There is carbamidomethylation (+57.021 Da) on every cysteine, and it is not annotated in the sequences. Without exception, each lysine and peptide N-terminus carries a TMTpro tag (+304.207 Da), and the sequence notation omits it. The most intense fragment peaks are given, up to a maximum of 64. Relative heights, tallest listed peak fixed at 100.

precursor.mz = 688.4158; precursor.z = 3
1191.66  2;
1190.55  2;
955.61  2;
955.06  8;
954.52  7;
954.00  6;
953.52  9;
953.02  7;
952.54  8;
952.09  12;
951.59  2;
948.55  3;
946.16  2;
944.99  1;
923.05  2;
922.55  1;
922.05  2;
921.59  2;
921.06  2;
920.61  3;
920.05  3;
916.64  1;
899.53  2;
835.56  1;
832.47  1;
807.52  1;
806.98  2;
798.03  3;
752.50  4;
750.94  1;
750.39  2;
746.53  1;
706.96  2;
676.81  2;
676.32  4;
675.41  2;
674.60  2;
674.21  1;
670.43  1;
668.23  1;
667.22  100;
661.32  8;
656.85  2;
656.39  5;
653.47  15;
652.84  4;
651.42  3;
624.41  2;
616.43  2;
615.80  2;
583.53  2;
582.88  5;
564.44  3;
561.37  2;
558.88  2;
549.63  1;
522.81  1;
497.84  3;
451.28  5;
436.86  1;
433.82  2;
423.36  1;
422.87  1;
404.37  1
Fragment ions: 433.82 is b2^2, 451.28 is y1, 564.44 is y2, 582.88 is b5^2, 651.42 is y3, 656.39 is b6^2, 750.39 is b8^2, 752.50 is y4, 899.53 is y5
Possible identities:
  KEQGLM[+15.9949]TSIK - highly likely
Molecular formula: C72[13C]21H162N16[15N]6O26S
Theoretical neutral mass: 2062.2278 Da
Mass error: -1.1 ppm
Measured neutral mass: 2062.226 Da
Residues whose order the peaks leave open: K1-E2, Q3-L5

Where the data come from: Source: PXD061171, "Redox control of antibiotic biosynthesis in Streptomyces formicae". Taxon: Streptomyces formicae. Recorded for this sample: material: whole-cell biomass; medium: SFM agar; time: 5 days growth. The sample was digested using trypsin. Run on Orbitrap Eclipse, fragmented with CID. Fragment masses are of low resolution, good to about 0.5 m/z.